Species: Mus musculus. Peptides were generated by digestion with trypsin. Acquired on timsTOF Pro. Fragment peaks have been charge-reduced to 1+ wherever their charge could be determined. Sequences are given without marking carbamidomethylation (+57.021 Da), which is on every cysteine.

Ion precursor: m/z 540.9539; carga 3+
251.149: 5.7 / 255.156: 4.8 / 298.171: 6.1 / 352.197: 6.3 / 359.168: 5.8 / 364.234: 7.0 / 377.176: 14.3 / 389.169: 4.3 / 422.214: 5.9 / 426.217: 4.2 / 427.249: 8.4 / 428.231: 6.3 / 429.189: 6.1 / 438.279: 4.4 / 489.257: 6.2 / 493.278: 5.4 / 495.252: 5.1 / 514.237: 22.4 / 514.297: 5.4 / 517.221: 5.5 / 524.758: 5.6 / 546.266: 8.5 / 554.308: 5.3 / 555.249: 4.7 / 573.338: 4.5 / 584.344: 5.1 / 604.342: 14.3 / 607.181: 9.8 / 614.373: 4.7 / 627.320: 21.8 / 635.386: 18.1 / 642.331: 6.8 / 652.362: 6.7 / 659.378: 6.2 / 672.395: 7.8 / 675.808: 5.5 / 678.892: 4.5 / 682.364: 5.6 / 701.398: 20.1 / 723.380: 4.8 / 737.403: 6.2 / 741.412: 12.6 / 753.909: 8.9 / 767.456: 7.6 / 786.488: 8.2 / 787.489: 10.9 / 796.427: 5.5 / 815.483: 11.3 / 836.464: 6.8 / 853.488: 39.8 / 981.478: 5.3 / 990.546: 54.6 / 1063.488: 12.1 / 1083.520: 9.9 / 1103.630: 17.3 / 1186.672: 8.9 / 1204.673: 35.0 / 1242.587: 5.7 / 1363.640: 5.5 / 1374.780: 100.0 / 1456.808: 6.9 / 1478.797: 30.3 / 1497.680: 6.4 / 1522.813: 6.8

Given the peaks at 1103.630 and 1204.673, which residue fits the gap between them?
gap=101.043; residue=threonine (T); residue mass=101.048

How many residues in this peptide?
The peptide has 14 residues.

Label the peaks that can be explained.
1374.780 = y(12), 990.546 = y(8), 853.488 = y(7), 1204.673 = y(10), 514.237 = y(4), 627.320 = y(5), 1103.630 = y(9), 377.176 = y(3), 1186.672 = y(10)-H2O, 427.249 = y(7)²⁺, 364.234 = internal LHL, 836.464 = y(7)-NH3, 352.197 = internal TLH, 659.378 = y(11)²⁺, 359.168 = y(3)-H2O, 251.149 = internal LH, 554.308 = b(10)²⁺, 723.380 = y(6)-NH3, 678.892 = y(12)-H2O²⁺

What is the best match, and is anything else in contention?
DMGITLHLLLHSDR - 99%